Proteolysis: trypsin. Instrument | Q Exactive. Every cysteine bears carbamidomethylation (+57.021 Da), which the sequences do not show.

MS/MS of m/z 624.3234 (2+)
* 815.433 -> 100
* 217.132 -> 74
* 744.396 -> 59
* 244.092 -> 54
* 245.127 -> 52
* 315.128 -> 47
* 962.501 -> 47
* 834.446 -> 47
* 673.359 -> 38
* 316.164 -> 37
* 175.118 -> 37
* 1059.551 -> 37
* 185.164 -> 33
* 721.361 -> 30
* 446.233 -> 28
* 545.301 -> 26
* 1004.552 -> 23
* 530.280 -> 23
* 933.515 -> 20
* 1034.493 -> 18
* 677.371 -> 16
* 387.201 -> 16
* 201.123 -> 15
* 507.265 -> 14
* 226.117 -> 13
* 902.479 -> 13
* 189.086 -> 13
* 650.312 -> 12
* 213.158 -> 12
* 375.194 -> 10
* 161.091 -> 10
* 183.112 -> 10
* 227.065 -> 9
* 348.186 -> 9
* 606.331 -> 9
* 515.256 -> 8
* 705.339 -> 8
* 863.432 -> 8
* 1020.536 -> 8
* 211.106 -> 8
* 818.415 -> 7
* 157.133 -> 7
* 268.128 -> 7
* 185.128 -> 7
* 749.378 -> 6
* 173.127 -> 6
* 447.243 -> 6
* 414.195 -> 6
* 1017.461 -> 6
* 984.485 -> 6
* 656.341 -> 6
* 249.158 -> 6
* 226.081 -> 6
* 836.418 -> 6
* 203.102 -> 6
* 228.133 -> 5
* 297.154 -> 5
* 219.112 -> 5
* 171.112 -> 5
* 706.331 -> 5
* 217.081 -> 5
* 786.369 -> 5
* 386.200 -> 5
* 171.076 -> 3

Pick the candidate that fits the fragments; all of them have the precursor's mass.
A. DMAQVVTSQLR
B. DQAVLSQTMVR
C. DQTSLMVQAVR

Choose B, DQAVLSQTMVR. Matched ions (b and y): 1 for A, 8 for B and 3 for C.

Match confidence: strong, 95%
Annotation:
* 175.118 = y1
* 226.081 = b2-H2O
* 227.065 = b2-NH3
* 244.092 = b2
* 315.128 = b3
* 386.200 = a4
* 414.195 = b4
* 721.361 = y6
* 834.446 = y7
* 933.515 = y8
* 1004.552 = y9
Likely co-fragmented peptide: STPFAAQVAAER (2+, m/z 624.32): b2 189.086, y3 375.194, y4 446.233, y5 545.301, y6 673.359, y7 744.396, y8 815.433, y9 962.501, y10 1059.551